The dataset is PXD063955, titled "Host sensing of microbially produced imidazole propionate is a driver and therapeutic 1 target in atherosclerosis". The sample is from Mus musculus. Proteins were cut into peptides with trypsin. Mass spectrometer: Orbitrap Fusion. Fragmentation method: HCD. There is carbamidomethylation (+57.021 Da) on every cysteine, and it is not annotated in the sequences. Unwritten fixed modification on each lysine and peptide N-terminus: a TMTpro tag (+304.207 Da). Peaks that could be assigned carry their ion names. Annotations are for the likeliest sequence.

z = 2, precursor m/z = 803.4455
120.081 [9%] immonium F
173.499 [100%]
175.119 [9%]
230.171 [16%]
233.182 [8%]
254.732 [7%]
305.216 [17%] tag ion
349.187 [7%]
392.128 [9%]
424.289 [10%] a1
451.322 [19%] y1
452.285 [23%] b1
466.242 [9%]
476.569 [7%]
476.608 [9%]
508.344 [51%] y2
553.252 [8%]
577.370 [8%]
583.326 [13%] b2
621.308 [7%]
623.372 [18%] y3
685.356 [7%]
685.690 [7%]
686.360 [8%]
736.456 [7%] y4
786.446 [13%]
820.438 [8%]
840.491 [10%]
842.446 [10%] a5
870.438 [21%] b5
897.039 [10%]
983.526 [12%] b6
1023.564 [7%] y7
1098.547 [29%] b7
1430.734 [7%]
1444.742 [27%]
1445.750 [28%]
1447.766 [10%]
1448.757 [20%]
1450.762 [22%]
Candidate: FMGTELN[Deamidated]GK 0.99
Formula: C59[13C]14H118N12[15N]4O21S; Calculated mass: 1604.8729 Da; Precursor error: +2.2 ppm; Explained intensity: 39%; Measured neutral mass: 1604.876 Da; Order not shown by the fragments: G3-E5